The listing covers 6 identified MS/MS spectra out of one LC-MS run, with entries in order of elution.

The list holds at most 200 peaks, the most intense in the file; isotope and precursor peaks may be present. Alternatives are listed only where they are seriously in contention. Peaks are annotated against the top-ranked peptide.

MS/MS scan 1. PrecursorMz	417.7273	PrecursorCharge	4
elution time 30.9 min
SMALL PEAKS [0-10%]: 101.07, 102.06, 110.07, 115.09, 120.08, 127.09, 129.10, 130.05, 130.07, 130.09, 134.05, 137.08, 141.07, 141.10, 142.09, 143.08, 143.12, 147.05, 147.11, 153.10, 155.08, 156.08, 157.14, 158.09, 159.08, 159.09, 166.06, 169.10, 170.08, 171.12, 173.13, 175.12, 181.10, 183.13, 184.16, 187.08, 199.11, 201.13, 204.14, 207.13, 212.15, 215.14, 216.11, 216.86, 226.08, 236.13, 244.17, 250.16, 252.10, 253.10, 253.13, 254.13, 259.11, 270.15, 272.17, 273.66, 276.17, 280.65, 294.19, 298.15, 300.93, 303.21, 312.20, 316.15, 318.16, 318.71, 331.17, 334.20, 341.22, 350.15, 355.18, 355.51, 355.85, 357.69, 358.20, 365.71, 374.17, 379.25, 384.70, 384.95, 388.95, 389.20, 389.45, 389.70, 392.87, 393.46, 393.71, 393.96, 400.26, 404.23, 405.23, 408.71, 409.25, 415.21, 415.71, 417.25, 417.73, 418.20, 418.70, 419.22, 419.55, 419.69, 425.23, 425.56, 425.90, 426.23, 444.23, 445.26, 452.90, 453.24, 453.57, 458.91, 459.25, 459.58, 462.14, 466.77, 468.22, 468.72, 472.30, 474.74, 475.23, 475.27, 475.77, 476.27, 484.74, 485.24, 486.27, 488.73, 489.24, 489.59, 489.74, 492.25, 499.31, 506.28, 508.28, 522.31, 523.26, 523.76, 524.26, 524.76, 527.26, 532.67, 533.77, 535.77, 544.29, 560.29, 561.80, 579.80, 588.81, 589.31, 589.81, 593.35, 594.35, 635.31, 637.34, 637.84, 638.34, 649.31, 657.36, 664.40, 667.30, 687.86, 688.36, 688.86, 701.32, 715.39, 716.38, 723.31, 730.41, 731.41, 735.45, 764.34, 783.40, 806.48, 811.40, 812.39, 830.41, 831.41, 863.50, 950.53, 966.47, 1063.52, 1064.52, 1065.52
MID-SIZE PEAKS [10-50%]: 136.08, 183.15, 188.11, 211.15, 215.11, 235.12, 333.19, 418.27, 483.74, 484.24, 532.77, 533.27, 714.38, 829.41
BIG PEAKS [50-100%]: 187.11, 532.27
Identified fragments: 175.12 = y1, 276.17 = y2, 333.19 = y3, 404.23 = y4, 475.27 = y5, 379.25 = b3, 127.09 = b3+++, 735.45 = b6, 806.48 = b7, 863.50 = b8, 950.53 = b9, 158.09 = y1-NH3, 466.77 = b9-H2O++, 687.86 = b14-H2O++, 102.06 = Imm-E, 110.07 = Imm-H, 159.09 = Imm-W, 334.20 = y3 M+1, 405.23 = y4 M+1, 688.36 = b14-H2O++ M+1, 688.86 = b14-H2O++ M+2
Candidate: KHLWVAAGSENAAGTR
Confidence: 0.90

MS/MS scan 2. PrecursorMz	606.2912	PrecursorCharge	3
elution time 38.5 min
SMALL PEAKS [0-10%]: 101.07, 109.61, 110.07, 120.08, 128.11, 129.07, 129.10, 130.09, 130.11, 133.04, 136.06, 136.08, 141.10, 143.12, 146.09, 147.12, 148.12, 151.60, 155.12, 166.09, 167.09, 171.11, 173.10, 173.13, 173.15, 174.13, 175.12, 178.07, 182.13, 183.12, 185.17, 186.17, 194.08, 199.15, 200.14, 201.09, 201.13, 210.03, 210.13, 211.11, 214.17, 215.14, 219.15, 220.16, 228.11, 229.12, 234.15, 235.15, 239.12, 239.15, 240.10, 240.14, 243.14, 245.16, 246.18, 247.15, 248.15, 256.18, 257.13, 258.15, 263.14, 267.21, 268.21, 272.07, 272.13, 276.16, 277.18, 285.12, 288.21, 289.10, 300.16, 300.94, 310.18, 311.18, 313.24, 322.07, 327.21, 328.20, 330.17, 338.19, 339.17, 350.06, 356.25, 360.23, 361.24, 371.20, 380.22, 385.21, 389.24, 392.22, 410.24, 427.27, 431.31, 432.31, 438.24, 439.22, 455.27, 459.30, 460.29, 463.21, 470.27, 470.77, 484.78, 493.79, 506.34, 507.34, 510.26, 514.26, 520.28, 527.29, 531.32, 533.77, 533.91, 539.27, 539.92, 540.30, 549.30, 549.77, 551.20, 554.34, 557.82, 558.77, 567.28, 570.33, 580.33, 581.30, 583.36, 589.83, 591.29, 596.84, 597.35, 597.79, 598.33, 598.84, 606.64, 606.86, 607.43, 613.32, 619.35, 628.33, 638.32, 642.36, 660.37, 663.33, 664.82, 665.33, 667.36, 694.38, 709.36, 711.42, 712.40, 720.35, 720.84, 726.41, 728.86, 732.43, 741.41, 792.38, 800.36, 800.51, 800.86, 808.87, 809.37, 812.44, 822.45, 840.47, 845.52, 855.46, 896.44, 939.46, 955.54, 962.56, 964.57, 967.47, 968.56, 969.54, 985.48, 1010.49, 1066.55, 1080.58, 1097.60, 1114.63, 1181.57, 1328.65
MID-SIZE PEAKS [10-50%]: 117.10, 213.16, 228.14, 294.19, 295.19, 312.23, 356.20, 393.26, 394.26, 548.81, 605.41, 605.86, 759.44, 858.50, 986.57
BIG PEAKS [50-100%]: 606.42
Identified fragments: 175.12 = y1, 338.19 = y2, 539.27 = y4, 667.36 = y5, 896.44 = y7, 967.47 = y8, 1066.55 = y9, 533.77 = y9++, 1181.57 = y10, 591.29 = y10++, 1328.65 = y11, 664.82 = y11++, 728.86 = y12++, 808.87 = y13++, 201.13 = b2, 720.35 = y12-NH3++, 800.36 = y13-NH3++, 183.12 = b2-H2O, 173.13 = a2, 101.07 = Imm-Q, 120.08 = Imm-F, 133.04 = Imm-C(cam), 136.08 = Imm-Y, 174.13 = a2 M+1, 665.33 = y11++ M+1, 800.86 = y13-NH3++ M+1, 809.37 = y13++ M+1
Candidate: SIC(cam)QFDVANDKNSYR
Confidence: 0.90

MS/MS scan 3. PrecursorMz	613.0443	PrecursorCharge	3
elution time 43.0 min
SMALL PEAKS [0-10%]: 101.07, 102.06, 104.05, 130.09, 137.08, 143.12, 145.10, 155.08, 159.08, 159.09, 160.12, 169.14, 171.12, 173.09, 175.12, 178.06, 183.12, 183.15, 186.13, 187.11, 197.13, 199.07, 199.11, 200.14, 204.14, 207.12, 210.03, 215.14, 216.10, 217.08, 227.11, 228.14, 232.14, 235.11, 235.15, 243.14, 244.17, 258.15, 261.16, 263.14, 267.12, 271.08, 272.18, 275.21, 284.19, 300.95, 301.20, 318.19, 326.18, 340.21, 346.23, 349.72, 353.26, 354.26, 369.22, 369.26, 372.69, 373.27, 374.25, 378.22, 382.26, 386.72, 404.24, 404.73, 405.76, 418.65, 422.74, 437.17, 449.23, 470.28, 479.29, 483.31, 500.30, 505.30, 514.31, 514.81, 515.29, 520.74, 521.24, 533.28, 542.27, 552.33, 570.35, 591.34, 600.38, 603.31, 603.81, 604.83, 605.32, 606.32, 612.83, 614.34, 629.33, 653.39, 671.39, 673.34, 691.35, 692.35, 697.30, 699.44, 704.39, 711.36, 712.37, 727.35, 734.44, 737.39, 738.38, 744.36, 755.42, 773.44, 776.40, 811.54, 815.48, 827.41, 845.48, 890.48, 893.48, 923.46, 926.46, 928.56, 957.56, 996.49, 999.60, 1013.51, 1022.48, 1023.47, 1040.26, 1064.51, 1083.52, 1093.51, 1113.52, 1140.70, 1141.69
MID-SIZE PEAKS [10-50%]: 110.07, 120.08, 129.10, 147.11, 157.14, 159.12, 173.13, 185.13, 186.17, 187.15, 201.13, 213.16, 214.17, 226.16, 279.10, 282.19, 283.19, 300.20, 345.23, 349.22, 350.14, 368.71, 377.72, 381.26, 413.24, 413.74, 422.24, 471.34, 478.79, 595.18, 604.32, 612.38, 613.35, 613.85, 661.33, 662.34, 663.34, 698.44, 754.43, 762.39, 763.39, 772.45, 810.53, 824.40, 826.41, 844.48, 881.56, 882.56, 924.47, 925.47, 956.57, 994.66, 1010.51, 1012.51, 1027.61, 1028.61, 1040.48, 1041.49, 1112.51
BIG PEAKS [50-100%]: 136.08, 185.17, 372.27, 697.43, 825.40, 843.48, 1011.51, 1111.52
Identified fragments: 147.11 = y1, 275.21 = y2, 372.27 = y3, 471.34 = y4, 600.38 = y5, 697.43 = y6, 349.22 = y6++, 810.53 = y7, 405.76 = y7++, 881.56 = y8, 994.66 = y9, 369.26 = b3, 483.31 = b4, 570.35 = b5, 671.39 = b6, 772.45 = b7, 386.72 = b7++, 843.48 = b8, 422.24 = b8++, 956.57 = b9, 478.79 = b9++, 1027.61 = b10, 514.31 = b10++, 1140.70 = b11, 129.10 = y1-H2O, 130.09 = y1-NH3, 354.26 = y3-H2O, 340.21 = y6-H2O++, 120.08 = b2-NH3++, 552.33 = b5-H2O, 653.39 = b6-H2O, 754.43 = b7-H2O, 377.72 = b7-H2O++, 413.24 = b8-H2O++, 470.28 = b9-NH3++, 505.30 = b10-H2O++, 773.44 = b15-NH3++, 815.48 = a8, 999.60 = a10, 282.19 = internal-ALP, 326.18 = internal-PEV, 102.06 = Imm-E, 283.19 = internal-ALP M+1, 284.19 = internal-ALP M+2, 349.72 = y6++ M+1, 373.27 = y3 M+1, 378.22 = b7-H2O++ M+1, 413.74 = b8-H2O++ M+1, 422.74 = b8++ M+1, 479.29 = b9++ M+1, 514.81 = b10++ M+1, 698.44 = y6 M+1, 699.44 = y6 M+2, 755.42 = b7-H2O M+1, 844.48 = b8 M+1, 882.56 = y8 M+1, 957.56 = b9 M+1, 1028.61 = b10 M+1, 1141.69 = b11 M+1
Candidate: RVLNSTTALALPEVPKK
Confidence: 0.99
Probable co-eluting peptide: VLSVYGGSDIGR/2 at m/z 611.83, with 175.12 = y1, 213.16 = b2, 232.14 = y2, 300.20 = b3, 345.23 = y3, 604.32 = y6, 661.33 = y7, 824.40 = y8, 923.46 = y9, 1010.51 = y10

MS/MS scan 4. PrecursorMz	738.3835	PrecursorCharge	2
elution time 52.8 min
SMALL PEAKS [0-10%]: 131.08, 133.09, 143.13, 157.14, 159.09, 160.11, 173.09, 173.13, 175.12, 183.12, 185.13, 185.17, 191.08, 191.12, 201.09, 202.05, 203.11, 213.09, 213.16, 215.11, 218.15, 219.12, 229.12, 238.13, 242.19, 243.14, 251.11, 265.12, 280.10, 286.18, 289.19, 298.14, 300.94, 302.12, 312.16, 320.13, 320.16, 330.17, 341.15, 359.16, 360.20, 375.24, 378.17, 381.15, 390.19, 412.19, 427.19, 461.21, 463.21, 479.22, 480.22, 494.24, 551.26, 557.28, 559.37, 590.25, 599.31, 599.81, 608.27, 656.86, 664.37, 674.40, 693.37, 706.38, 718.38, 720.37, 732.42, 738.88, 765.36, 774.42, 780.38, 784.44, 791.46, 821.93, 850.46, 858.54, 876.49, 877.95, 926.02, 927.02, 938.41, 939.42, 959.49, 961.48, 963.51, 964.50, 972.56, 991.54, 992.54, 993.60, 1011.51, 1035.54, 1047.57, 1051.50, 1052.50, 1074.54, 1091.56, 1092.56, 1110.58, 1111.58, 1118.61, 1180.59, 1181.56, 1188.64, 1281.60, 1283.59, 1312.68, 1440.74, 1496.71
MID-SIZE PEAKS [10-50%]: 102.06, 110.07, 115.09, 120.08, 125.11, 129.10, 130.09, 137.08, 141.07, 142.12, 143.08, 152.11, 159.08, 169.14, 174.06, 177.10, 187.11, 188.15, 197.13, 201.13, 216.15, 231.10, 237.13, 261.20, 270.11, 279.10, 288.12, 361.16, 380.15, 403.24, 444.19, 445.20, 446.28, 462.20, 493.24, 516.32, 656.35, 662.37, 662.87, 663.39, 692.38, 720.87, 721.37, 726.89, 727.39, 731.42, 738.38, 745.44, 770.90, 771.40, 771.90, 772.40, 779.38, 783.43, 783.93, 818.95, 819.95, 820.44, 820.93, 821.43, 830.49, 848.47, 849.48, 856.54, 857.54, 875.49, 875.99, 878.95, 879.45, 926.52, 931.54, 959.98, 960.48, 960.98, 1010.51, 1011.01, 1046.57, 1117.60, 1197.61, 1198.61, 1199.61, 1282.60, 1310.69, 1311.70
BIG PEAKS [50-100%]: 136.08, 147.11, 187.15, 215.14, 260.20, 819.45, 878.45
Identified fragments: 147.11 = y1, 260.20 = y2, 446.28 = y3, 559.37 = y4, 674.40 = y5, 731.42 = y6, 830.49 = y7, 931.54 = y8, 1046.57 = y9, 1117.60 = y10, 1188.64 = y11, 159.08 = b2, 288.12 = b3, 359.16 = b4, 129.10 = y1-H2O, 130.09 = y1-NH3, 242.19 = y2-H2O, 141.07 = b2-H2O, 270.11 = b3-H2O, 341.15 = b4-H2O, 131.08 = a2, 738.38 = p++, 102.06 = Imm-E, 159.09 = Imm-W, 261.20 = y2 M+1, 732.42 = y6 M+1, 738.88 = p++ M+1, 1047.57 = y9 M+1, 1118.61 = y10 M+1
Candidate: GTEAADTVGDIWLK
Confidence: 0.99
Probable co-eluting peptide: LGEHNIDVLEGNEQFINAAK/3 at m/z 737.72, with 218.15 = y2, 289.19 = y3, 403.24 = y4, 516.32 = y5, 551.26 = b5, 663.39 = y6, 779.38 = b7, 791.46 = y7, 878.45 = b8, 991.54 = b9, 1091.56 = y10

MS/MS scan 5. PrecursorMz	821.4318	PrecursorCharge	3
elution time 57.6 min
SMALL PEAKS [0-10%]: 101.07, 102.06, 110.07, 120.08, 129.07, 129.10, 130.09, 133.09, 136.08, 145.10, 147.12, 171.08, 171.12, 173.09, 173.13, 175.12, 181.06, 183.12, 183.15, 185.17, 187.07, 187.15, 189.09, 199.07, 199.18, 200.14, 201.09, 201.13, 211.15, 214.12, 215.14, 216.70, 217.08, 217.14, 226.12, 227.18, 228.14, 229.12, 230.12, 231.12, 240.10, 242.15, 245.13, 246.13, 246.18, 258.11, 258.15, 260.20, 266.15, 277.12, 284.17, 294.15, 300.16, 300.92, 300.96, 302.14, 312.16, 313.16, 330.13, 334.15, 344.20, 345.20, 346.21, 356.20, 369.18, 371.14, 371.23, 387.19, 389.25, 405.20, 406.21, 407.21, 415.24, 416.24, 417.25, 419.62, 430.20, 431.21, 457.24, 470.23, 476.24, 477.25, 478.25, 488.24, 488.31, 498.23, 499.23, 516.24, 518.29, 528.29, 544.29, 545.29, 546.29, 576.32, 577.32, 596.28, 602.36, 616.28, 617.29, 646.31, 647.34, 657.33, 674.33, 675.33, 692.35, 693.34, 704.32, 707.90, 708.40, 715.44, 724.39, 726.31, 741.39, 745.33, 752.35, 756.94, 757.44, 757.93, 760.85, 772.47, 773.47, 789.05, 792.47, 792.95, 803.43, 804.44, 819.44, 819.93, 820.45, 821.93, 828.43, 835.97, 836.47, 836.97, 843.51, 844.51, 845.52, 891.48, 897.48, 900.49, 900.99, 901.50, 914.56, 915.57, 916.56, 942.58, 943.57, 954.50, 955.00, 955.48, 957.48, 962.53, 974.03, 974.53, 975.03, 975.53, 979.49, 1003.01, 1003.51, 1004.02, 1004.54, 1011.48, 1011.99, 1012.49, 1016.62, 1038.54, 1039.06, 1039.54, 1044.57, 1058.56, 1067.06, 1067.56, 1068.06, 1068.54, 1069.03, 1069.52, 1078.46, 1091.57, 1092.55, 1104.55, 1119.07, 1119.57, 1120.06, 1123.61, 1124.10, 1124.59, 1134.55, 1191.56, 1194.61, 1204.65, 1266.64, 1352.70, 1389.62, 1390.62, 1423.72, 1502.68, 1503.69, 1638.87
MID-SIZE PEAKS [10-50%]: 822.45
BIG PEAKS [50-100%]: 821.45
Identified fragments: 147.12 = y1, 260.20 = y2, 389.25 = y3, 488.31 = y4, 602.36 = y5, 715.44 = y6, 772.47 = y7, 843.51 = y8, 942.58 = y9, 756.94 = y14++, 792.47 = y15++, 835.97 = y16++, 900.49 = y17++, 974.03 = y18++, 1038.54 = y19++, 1067.06 = y20++, 1123.61 = y21++, 217.08 = b2, 387.19 = b4, 516.24 = b5, 704.32 = b13++, 760.85 = b14++, 129.10 = y1-H2O, 130.09 = y1-NH3, 371.23 = y3-H2O, 891.48 = y17-H2O++, 1058.56 = y20-NH3++, 199.07 = b2-H2O, 312.16 = b3-H2O, 369.18 = b4-H2O, 498.23 = b5-H2O, 1389.62 = b13-H2O, 1502.68 = b14-H2O, 1503.69 = b14-NH3, 752.35 = b14-NH3++, 979.49 = b19-NH3++, 102.06 = a1, 189.09 = a2, 488.24 = a5, 101.07 = internal-AG-CO, 129.07 = internal-AG, 171.12 = internal-LG, 173.13 = internal-SL-CO, 183.12 = internal-SL-H2O, 187.07 = internal-GE, 200.14 = internal-LN-CO, 201.13 = internal-SL, 214.12 = internal-NV, 228.14 = internal-LN, 229.12 = internal-DL, 242.15 = internal-AGL, 258.15 = internal-SLG, 277.12 = internal-EF, 300.16 = internal-LGE, 334.15 = internal-GEF, 356.20 = internal-AGLN, 457.24 = internal-EDLV, 120.08 = Imm-F, 313.16 = b3-H2O M+1, 499.23 = b5-H2O M+1, 757.44 = y14++ M+1, 773.47 = y7 M+1, 836.47 = y16++ M+1, 836.97 = y16++ M+2, 844.51 = y8 M+1, 845.52 = y8 M+2, 900.99 = y17++ M+1, 901.50 = y17++ M+2, 943.57 = y9 M+1, 974.53 = y18++ M+1, 975.03 = y18++ M+2, 975.53 = y18++ M+3, 1067.56 = y20++ M+1, 1068.06 = y20++ M+2, 1390.62 = b13-H2O M+1
Candidate: ESLGEFESAGREDLVAGLNVELK
Confidence: 0.99

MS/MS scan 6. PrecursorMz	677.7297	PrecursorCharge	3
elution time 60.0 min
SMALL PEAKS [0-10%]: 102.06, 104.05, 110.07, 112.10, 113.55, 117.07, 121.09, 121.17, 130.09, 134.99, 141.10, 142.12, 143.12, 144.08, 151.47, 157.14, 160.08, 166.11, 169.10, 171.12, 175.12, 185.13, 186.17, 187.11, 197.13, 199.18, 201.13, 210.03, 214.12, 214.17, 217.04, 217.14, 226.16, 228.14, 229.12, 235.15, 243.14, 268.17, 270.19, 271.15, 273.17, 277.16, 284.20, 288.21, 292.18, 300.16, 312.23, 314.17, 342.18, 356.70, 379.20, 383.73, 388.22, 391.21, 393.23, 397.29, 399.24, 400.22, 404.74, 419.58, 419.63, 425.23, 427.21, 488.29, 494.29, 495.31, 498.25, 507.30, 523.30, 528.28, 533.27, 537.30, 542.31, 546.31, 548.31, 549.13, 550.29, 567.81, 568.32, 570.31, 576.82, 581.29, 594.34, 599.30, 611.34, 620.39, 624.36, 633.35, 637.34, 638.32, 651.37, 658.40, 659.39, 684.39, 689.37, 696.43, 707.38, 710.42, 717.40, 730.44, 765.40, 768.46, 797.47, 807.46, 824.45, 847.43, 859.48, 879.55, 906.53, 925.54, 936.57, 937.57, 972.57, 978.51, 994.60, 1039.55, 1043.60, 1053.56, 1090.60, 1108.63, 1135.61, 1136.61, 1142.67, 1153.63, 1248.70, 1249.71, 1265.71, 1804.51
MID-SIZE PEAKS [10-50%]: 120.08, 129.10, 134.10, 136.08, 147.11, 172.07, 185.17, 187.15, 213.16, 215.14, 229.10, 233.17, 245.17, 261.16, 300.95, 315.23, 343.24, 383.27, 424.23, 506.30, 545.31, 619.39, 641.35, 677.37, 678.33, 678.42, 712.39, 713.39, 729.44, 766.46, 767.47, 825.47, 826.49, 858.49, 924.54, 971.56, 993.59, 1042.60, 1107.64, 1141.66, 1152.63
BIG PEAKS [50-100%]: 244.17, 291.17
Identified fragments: 147.11 = y1, 244.17 = y2, 343.24 = y3, 506.30 = y4, 619.39 = y5, 766.46 = y6, 383.73 = y6++, 879.55 = y7, 936.57 = y8, 993.59 = y9, 1107.64 = y10, 215.14 = b2, 570.31 = b5, 641.35 = b6, 712.39 = b7, 356.70 = b7++, 825.47 = b8, 924.54 = b9, 548.31 = b11++, 1152.63 = b12, 576.82 = b12++, 1265.71 = b13, 129.10 = y1-H2O, 130.09 = y1-NH3, 226.16 = y2-H2O, 1090.60 = y10-NH3, 197.13 = b2-H2O, 268.17 = b3-H2O, 807.46 = b8-H2O, 906.53 = b9-H2O, 1135.61 = b12-NH3, 567.81 = b12-H2O++, 1248.70 = b13-NH3, 624.36 = b13-H2O++, 187.15 = a2, 684.39 = a7, 143.12 = internal-GL-CO, 144.08 = internal-NG-CO, 157.14 = internal-AL-CO, 171.12 = internal-GL, 172.07 = internal-NG, 185.13 = internal-AL, 185.17 = internal-LV-CO, 213.16 = internal-LV, 214.12 = internal-VN, 228.14 = internal-GGL, 229.10 = internal-NGG, 233.17 = internal-LF-CO, 261.16 = internal-LF, 277.16 = internal-IY, 284.20 = internal-ALV, 342.18 = internal-NGGL, 393.23 = internal-HAAL, 424.23 = internal-FIY, 427.21 = internal-AFHA, 523.30 = internal-FIYV, 110.07 = Imm-H, 120.08 = Imm-F, 136.08 = Imm-Y, 121.09 = Imm-F M+1, 186.17 = internal-LV-CO M+1, 214.17 = internal-LV M+1, 245.17 = y2 M+1, 425.23 = internal-FIY M+1, 568.32 = b12-H2O++ M+1, 620.39 = y5 M+1, 713.39 = b7 M+1, 767.47 = y6 M+1, 925.54 = b9 M+1, 937.57 = y8 M+1, 994.60 = y9 M+1, 1108.63 = y10 M+1, 1136.61 = b12-NH3 M+1, 1153.63 = b12 M+1, 1249.71 = b13-NH3 M+1
Candidate: LTAFHAALVNGGLFIYVPK
Confidence: 0.99

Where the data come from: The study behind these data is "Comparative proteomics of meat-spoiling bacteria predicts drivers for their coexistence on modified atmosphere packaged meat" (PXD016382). Experimental condition: material: bacterial cells; medium: meat simulation medium; time: exponential growth phase. The peptides result from digestion with trypsin. Precursors were fragmented using HCD; instrument: Q Exactive HF-X.